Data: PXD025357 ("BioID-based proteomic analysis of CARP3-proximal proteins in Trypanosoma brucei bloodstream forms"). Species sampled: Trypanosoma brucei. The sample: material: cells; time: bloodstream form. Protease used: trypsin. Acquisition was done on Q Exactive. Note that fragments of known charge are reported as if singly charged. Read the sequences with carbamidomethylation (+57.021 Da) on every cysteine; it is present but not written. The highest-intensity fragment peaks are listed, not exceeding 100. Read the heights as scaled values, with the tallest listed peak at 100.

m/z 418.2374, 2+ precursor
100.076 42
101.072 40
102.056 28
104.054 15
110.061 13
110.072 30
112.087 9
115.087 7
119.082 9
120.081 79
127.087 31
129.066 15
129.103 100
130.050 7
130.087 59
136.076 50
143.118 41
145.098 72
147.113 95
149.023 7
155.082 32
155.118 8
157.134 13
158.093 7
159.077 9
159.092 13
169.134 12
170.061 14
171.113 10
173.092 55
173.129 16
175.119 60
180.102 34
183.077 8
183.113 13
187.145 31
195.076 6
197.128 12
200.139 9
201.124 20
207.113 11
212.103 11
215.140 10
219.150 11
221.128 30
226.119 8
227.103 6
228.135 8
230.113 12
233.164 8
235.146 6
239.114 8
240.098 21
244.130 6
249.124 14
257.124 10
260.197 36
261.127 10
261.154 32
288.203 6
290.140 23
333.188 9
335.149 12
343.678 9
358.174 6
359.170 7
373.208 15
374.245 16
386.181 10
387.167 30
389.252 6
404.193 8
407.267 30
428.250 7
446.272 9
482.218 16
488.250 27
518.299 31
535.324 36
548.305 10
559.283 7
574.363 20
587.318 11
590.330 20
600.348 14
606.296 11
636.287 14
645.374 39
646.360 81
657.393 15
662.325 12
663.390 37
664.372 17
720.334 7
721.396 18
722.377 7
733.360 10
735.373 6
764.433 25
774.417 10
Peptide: ATQQFLK
Estimated probability: 99%
Formula: C38H62N10O11 | Monoisotopic mass: 834.4600 Da | Error: +0.4 ppm | Share of listed intensity explained: 39% | Backbone bonds with an ion: 6 of 6 | Taxon: Trypanosoma brucei | Order not shown by the fragments: none
Peak annotations:
y1: 147.11
y2: 260.20
y3: 407.27
y4: 535.32
y5: 663.39
y6: 764.43
b2: 173.09
y1-H2O: 129.10
y1-NH3: 130.09
y4-NH3: 518.30
y5-NH3: 646.36
b2-H2O: 155.08
a2: 145.10
internal TQQ: 358.17
internal QQF: 404.19
immonium Q: 101.07
immonium F: 120.08